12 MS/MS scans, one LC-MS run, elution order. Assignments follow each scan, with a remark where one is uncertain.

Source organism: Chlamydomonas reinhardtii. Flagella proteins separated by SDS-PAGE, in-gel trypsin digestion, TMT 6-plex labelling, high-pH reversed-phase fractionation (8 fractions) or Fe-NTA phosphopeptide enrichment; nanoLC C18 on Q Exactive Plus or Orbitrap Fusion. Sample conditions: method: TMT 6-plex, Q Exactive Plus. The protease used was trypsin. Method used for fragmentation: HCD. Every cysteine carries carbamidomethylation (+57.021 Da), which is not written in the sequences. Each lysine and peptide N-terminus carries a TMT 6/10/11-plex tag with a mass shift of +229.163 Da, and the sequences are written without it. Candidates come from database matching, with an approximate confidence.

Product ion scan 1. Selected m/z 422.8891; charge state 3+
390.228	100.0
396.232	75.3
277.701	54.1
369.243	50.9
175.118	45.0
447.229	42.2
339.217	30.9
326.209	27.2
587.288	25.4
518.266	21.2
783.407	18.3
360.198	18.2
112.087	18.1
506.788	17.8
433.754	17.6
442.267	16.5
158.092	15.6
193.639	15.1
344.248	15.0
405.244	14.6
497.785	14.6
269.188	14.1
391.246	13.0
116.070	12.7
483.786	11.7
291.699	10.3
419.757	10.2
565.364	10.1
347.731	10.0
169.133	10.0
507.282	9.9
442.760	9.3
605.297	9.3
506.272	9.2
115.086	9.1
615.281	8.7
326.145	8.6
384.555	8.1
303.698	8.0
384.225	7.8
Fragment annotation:
112.087,immonium R-NH3
158.092,y1-NH3
175.118,y1
193.639,b1++
291.699,b3++
326.209,b4-H3PO4++
360.198,y3
390.228,p-H3PO4+++
405.244,b6-H3PO4++
433.754,b7-H3PO4++
447.229,y4
497.785,b8-H3PO4++
518.266,y5
565.364,b3-NH3
587.288,y6-H3PO4
783.407,y8-H3PO4
Call: RPVS[Phospho]ASGQR
Confidence: 99%

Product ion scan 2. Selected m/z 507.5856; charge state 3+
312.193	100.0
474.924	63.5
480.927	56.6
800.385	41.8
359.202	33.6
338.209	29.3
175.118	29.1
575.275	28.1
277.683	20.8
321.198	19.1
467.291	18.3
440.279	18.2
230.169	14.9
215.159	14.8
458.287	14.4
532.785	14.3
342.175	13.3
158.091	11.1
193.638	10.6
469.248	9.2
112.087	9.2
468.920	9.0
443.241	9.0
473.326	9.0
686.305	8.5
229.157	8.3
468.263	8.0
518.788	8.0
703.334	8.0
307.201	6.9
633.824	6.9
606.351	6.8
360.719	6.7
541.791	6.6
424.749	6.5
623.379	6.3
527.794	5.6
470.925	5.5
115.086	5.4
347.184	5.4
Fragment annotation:
112.087,immonium R-NH3
158.091,y1-NH3
175.118,y1
193.638,b1++
229.157,b2++
230.169,intact tag
277.683,b3++
312.193,b4-H3PO4++
342.175,y3-NH3
359.202,y3
360.719,b5-H3PO4++
424.749,b6-H3PO4++
440.279,b2-NH3
468.263,b7-H3PO4++
474.924,p-H3PO4+++
532.785,b8-H3PO4++
575.275,y5
623.379,b4-H3PO4
686.305,y6-NH3
703.334,y6
800.385,y7
Call: RAPS[Phospho]PQSEPSR
Confidence: 90%

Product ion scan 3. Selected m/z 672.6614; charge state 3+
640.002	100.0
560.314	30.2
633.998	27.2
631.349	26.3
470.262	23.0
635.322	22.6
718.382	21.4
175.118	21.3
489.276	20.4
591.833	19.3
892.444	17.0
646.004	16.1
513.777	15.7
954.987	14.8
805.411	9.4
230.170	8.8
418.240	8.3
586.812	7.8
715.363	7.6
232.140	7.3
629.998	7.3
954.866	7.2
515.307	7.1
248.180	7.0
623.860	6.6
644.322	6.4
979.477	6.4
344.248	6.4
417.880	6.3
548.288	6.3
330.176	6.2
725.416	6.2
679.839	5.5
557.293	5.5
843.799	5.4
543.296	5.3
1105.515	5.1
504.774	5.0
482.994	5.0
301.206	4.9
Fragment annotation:
175.118,y1
230.170,intact tag
330.176,y3-NH3
418.240,y4
470.262,b8-H3PO4++
489.276,y5
513.777,b9-H3PO4++
557.293,b10-H3PO4++
560.314,y6
631.349,y7
640.002,p-H3PO4+++
644.322,b12-H3PO4++
679.839,b13-H3PO4++
715.363,b14-H3PO4++
718.382,y8
725.416,b5-NH3
805.411,y9
892.444,y10
979.477,y11
1105.515,y13-H3PO4
Call: RPSATAGS[Phospho]SSSSAAAATAR
Confidence: 90%

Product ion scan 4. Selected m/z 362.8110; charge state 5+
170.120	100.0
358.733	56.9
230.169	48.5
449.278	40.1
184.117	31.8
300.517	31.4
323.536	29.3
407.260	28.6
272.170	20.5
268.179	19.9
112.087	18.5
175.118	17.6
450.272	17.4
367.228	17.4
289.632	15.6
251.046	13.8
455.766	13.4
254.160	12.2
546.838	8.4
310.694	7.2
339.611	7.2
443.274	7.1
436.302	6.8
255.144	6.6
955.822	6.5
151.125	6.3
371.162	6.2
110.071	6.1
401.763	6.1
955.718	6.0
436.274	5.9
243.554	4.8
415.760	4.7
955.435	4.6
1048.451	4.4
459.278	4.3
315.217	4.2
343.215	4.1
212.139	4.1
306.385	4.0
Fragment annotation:
110.071,immonium H
112.087,immonium R-NH3
175.118,y1
184.117,b1++
230.169,intact tag
254.160,y2-H2O
255.144,y2-NH3
272.170,y2
310.694,b3++
315.217,y3++
343.215,p-H3PO4^5
358.733,y4++
367.228,b1
407.260,y5++
415.760,b5++
450.272,b6-H3PO4++
546.838,y8-H3PO4++
Call: HPRPIS[Phospho]PSKPR
Confidence: 95%

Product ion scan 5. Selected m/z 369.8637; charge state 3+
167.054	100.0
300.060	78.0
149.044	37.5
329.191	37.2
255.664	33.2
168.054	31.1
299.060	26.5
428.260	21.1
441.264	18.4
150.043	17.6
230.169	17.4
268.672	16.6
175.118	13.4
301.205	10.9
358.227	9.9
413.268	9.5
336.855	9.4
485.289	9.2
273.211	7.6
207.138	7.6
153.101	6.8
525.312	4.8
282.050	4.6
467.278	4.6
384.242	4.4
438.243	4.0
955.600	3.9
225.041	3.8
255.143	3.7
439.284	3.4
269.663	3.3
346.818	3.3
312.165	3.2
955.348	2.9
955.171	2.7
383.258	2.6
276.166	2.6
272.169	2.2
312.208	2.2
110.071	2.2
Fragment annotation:
175.118,y1
230.169,intact tag
255.143,y2-NH3
272.169,y2
273.211,a1
301.205,b1
312.165,y3-NH3
329.191,y3
384.242,b2-H2O
428.260,y4
485.289,b3-H3PO4
525.312,y5
Call: ATT[Phospho]PVGPR
Confidence: 50%
Alternatives: AT[Phospho]TPVGPR (50%)
These differ only in where the modification sits.

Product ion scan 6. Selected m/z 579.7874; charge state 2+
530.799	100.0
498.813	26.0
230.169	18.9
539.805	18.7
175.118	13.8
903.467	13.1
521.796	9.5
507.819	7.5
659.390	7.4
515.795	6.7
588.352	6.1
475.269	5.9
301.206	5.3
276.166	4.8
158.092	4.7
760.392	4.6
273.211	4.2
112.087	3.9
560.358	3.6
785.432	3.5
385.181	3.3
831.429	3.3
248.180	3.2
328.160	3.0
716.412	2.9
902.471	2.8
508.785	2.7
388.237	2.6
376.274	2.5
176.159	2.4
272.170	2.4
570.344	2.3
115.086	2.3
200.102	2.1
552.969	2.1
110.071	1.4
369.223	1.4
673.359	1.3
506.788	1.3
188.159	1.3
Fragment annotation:
112.087,immonium R-NH3
158.092,y1-NH3
175.118,y1
230.169,intact tag
273.211,a1
276.166,y2
301.206,b1
388.237,b2
475.269,b3
530.799,p-H3PO4++
560.358,a4
570.344,b4-H2O
588.352,b4
659.390,b5
673.359,y7-H3PO4
716.412,b6
760.392,y8-H3PO4
785.432,b7-H3PO4
Call: ASSIAGS[Phospho]TR
Confidence: 98%

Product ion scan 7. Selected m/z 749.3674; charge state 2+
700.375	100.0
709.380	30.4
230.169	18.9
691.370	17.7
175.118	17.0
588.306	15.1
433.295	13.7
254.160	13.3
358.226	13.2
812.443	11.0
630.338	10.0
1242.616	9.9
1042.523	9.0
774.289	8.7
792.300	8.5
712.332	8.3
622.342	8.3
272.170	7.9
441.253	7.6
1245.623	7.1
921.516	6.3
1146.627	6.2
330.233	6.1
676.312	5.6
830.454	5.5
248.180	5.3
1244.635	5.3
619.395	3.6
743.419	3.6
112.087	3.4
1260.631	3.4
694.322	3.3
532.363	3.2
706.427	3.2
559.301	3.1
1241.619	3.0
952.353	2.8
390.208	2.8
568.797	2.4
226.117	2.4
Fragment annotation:
112.087,immonium R-NH3
175.118,y1
230.169,intact tag
330.233,a1
358.226,b1
390.208,y4
559.301,b4
588.306,y6
630.338,b5
700.375,p-H3PO4++
743.419,b6
812.443,b7-H3PO4
1042.523,y12-H3PO4
Call: QSGGAIS[Phospho]PTGSAR
Confidence: 95%

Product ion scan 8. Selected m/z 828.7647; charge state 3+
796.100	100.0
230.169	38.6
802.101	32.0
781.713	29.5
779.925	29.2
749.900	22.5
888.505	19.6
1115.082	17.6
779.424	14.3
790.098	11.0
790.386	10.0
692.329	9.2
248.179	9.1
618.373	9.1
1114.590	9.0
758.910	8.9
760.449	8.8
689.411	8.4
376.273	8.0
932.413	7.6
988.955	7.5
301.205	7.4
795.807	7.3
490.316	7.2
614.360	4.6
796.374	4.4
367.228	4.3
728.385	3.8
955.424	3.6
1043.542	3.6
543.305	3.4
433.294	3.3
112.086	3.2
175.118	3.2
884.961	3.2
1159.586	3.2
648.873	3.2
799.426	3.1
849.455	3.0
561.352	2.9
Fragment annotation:
230.169,intact tag
301.205,b1
376.273,y1
433.294,y2
490.316,y3
543.305,b5
561.352,y4
614.360,b11++
618.373,y5
648.873,b12-H3PO4++
689.411,y6
728.385,b8
749.900,b14-H3PO4++
760.449,y7
796.100,p-H3PO4+++
799.426,b9
849.455,b17-H3PO4++
884.961,b18-H3PO4++
888.505,y9
1043.542,y22-H3PO4++
1159.586,y12-H3PO4
Call: AGGGAGAGAAKS[Phospho]SDGAAAGAGGK
Confidence: 85%
Alternatives: AGGGAGAGAAKSS[Phospho]DGAAAGAGGK (15%)
These differ only in where the modification sits.

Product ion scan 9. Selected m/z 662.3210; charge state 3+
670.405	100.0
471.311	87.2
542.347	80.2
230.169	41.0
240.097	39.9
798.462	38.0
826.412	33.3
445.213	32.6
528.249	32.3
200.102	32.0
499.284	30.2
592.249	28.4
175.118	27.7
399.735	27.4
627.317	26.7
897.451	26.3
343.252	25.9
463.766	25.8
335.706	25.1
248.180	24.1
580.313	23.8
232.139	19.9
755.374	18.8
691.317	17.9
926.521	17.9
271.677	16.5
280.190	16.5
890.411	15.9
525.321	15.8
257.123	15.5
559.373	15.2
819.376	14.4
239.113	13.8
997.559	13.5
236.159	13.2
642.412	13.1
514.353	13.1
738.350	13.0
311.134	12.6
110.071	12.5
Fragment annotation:
175.118,y1
200.102,int(QA)
230.169,intact tag
232.139,y2
257.123,int(QQ)
343.252,b1
445.213,y5-H3PO4
471.311,b2
514.353,a3
525.321,b3-NH3
542.347,b3
592.249,y6-H3PO4
642.412,a4
670.405,b4
691.317,y7-H3PO4
798.462,b5
819.376,y8-H3PO4
890.411,y9-H3PO4
926.521,b6
997.559,b7
Call: LQAQQQAAQVM[Oxidation]SGS[Phospho]GR
Confidence: 70%
Alternatives: LQAQQQAAQVM[Oxidation]S[Phospho]GSGR (30%)
These differ only in where the modification sits.

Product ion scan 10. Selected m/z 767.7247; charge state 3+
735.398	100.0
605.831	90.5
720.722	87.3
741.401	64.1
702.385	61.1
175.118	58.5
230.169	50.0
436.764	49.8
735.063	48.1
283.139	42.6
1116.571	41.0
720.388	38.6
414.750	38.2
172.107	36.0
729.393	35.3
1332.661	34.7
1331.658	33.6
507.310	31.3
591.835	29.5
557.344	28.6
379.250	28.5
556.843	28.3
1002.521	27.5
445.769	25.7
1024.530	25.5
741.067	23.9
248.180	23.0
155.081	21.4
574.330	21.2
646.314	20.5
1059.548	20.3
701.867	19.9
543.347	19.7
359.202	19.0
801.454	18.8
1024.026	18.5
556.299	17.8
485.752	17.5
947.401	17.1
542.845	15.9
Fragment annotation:
175.118,y1
230.169,intact tag
379.250,b3-H3PO4++
436.764,b4-H3PO4++
485.752,b4++
574.330,y6
701.867,b11-H3PO4++
702.385,y8
735.063,p-H3PO4+++
735.398,p-H3PO4+++ isotope
801.454,y9
1002.521,y12
1059.548,y13
1116.571,y14
1331.658,y16
1332.661,y16 isotope
Call: KTS[Phospho]DSQGGGGSVGAAGASLR
Confidence: 65%
Alternatives: KT[Phospho]SDSQGGGGSVGAAGASLR (25%)
These differ only in where the modification sits.

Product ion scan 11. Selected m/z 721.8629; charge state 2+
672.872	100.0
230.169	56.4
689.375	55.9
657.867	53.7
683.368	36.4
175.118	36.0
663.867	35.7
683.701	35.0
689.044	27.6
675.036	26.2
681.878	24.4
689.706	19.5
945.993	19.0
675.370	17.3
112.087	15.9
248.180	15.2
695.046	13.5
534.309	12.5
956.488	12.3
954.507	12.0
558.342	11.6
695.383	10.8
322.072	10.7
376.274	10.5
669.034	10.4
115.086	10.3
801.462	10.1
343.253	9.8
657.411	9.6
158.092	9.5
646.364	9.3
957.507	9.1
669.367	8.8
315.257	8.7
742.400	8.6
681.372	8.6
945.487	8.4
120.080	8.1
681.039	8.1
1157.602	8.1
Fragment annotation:
112.087,immonium R-NH3
158.092,y1-NH3
175.118,y1
230.169,intact tag
315.257,a1
343.253,b1
558.342,b4
657.411,b5
672.872,p-H3PO4++
801.462,b7
Call: LGSAVGSSS[Phospho]VNR
Confidence: 60%
Alternatives: LGSAVGSS[Phospho]SVNR (30%); LGSAVGS[Phospho]SSVNR (5%)
These differ only in where the modification sits.

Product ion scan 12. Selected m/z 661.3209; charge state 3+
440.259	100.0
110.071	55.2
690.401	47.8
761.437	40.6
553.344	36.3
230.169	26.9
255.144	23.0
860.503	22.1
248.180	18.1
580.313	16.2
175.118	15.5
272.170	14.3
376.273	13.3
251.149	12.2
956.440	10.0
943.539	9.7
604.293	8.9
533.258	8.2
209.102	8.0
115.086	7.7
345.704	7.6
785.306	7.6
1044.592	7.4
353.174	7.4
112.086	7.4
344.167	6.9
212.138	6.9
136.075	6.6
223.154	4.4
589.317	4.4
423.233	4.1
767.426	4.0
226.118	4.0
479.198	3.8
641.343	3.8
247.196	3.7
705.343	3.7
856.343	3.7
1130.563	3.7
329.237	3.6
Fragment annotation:
110.071,immonium H
112.086,immonium R-NH3
175.118,y1
209.102,int(AH)
223.154,int(HL-CO)
230.169,intact tag
251.149,int(HL)
255.144,y2-NH3
272.170,y2
345.704,y6++
423.233,y4-NH3
440.259,y4
533.258,b3-H3PO4
553.344,y5
604.293,b4-H3PO4
690.401,y6
705.343,b5-H3PO4
761.437,y7
785.306,b5-H2O
856.343,b6-H2O
860.503,y8
943.539,y9-CH4SO
1044.592,y10-CH4SO
Call: SM[Oxidation]S[Phospho]ATATM[Oxidation]VAHLPAPR
Confidence: 55%
Alternatives: S[Phospho]M[Oxidation]SATATM[Oxidation]VAHLPAPR (40%)
These differ only in where the modification sits.